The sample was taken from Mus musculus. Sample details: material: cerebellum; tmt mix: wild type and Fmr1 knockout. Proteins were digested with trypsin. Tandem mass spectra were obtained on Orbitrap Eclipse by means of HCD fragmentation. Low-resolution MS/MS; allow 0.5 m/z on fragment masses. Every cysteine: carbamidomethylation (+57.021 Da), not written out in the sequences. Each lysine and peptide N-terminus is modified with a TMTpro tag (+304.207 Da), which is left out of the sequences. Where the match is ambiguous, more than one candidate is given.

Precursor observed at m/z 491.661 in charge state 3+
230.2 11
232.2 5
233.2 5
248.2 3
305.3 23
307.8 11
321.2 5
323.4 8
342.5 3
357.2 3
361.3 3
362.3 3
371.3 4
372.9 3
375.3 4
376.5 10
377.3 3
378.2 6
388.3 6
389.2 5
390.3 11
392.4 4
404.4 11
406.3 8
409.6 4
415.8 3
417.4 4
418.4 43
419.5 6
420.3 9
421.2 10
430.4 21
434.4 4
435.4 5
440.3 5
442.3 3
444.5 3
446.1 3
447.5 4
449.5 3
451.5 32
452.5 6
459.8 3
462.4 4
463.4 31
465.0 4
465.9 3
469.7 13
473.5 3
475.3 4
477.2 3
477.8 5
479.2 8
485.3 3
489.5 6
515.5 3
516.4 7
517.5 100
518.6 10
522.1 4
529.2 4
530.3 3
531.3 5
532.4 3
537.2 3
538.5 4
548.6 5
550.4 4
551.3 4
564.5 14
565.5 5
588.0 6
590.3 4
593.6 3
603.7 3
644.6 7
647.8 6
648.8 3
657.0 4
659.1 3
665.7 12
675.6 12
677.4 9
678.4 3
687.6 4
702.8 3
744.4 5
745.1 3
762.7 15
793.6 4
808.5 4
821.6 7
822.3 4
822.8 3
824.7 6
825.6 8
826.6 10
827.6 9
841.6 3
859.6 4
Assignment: IVPPPTLK
ID confidence: 99%
Elemental formula: C58[13C]14H123N11[15N]4O16
Explained intensity: 38%
Species: Mus musculus
Neutral mass: 1471.961 Da
Order not shown by the fragments: none
Assignments:
a1	390.3
b1	418.4
b1 isotope	419.5
y5 2+	430.4
y1	451.5
y1 isotope	452.5
y6 2+	479.2
b2	517.5
b2 isotope	518.6
y2	564.5
y2 isotope	565.5
y3	665.7
y4	762.7
y5	859.6